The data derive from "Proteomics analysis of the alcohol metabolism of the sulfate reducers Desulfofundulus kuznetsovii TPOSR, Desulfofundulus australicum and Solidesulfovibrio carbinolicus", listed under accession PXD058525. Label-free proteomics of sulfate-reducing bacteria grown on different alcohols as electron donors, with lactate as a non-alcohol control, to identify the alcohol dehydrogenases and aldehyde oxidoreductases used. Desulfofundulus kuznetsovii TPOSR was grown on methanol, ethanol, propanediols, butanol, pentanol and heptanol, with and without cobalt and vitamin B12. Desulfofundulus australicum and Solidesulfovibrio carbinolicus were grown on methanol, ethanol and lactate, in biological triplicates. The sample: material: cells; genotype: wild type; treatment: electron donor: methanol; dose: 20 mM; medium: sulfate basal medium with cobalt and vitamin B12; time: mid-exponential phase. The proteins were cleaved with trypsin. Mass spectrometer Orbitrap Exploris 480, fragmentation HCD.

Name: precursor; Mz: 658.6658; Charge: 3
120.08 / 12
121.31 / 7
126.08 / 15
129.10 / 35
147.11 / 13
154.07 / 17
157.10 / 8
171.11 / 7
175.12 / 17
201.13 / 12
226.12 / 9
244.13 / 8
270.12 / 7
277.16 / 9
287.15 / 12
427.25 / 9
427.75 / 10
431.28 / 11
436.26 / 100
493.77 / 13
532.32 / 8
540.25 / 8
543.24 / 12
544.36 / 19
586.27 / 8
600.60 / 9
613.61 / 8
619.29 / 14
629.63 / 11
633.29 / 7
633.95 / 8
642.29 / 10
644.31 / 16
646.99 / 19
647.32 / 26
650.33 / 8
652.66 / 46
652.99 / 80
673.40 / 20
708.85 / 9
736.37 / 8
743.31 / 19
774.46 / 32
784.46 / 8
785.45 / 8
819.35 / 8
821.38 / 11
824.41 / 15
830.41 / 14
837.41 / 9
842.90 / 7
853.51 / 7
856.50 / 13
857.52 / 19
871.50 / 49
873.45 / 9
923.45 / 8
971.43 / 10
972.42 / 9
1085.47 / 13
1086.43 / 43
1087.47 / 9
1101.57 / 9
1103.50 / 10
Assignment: QWDKSDIDDPTEIRQK (prob. 0.90)
Mods: none; Formula: C84H132N24O31; Theoretical neutral mass: 1972.9490 Da; Matched intensity: 60%; From protein: Methyl-accepting chemotaxis protein (C3Y92_09005, A0A4P6HKB3); Residues: 137-152; Neutral mass: 1972.976 Da
Peaks accounted for:
y7^2+: 436.26
precursor-NH3^3+: 652.99
y7: 871.50
precursor-H2O^3+: 652.66
b9-NH3: 1086.43
y1-H2O: 129.10
y6: 774.46
y5: 673.40
b6-NH3: 743.31
y4: 544.36
y14^2+: 830.41
b9-H2O: 1085.47
y8^2+: 493.77
y1: 147.11
b9-H2O^2+: 543.24
a2: 287.15
y3: 431.28
b8-NH3: 971.43
b11-H2O^2+: 642.29
y7-NH3^2+: 427.75
y7-H2O^2+: 427.25
y12^2+: 708.85
y9: 1101.57
internal-DK: 244.13
y15^2+: 923.45
b4-H2O: 540.25